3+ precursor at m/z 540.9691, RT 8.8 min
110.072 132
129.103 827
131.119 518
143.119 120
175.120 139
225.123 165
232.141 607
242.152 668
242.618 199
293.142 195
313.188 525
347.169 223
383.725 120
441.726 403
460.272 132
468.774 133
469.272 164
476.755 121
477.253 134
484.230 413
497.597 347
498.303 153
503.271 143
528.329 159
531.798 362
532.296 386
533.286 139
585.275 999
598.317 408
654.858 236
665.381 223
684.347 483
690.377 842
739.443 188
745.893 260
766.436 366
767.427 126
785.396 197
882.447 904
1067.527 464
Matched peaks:
imm. H	110.072
y1	175.120
b2-17	225.123
y2	232.141
b2	242.152
y4^2	242.618
y5^2	293.142
b3	313.188
y3	347.169
y8^2	441.726
b9-18^2	460.272
y4	484.230
y14^3	503.271
y5	585.275
y11^2	598.317
y12^2	654.858
y6	684.347
y13^2	690.377
b7	739.443
y14-17^2	745.893
y7	785.396
y8	882.447
y10	1067.527
Interpretation: LQALKGQPTVTHDGR
P(correct): 0.99
Other possibilities: -
Mods: none | Chemical formula: C69H117N23O22 | Monoisotopic mass: 1619.8744 Da | Precursor error: +6.9 ppm | Cleavages seen: 13 of 14 | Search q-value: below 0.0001

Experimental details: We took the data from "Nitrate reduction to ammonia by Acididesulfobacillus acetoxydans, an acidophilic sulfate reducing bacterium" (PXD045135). Organism: Acididesulfobacillus acetoxydans. Experimental condition: strain: DSM 29876; material: cells; medium: anoxic basal medium with glycerol and yeast extract; time: mid-exponential phase; treatment: sulfate as electron acceptor (20 mM sulfate). enzyme=trypsin. Peptides were fragmented with HCD and the spectra were recorded on Orbitrap Exploris 480.